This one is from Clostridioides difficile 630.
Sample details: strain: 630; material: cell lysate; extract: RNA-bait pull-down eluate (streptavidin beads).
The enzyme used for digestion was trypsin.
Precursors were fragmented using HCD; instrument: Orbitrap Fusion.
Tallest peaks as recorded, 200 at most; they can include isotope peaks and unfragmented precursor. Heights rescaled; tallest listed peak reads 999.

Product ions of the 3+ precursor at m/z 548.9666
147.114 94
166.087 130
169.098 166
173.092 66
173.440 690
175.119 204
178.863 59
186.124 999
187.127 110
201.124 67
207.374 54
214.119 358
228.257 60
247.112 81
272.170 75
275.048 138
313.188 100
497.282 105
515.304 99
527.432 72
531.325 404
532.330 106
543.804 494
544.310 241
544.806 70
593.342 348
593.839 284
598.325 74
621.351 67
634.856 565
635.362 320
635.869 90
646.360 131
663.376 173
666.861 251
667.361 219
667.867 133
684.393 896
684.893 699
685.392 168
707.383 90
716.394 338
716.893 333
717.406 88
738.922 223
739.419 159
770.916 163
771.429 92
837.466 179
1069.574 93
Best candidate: NVVM[Oxidation]VGGVARN[Deamidated]SGIVR
Certainty: almost certain
Molecular formula: C68H121N23O22S; Calculated mass: 1643.8777 Da; Precursor mass error: +0.1 ppm; Bonds covered: 8 of 15; Source protein: 2-hydroxyisocaproyl-CoA dehydratase activator (hadI, Q5U925); Precursor neutral mass: 1643.878 Da; Residues the ladder does not order: N1-V2, G7-R10, S12-V15
Marked peaks: 186.124 a2, 684.393 y14-64^2+, 684.893 y14-64^2+ isotope, 634.856 y13-64^2+, 543.804 y11^2+, 531.325 y5, 214.119 b2, 593.342 y12^2+, 716.394 y14^2+, 716.893 y14^2+ isotope, 635.362 y13-64^2+ isotope, 593.839 y12^2+ isotope, 666.861 y13^2+, 544.310 y11^2+ isotope, 667.361 y13^2+ isotope, 175.119 y1, 685.392 y14-64^2+ 2nd isotope, 667.867 y13^2+ 2nd isotope, 646.360 y6, 187.127 a2 isotope, 532.330 y5 isotope, 313.188 b3, 515.304 y10^2+, 1069.574 y11-17, 635.869 y13-64^2+ 2nd isotope, 707.383 y14-18^2+, 247.112 int(VM[Oxidation])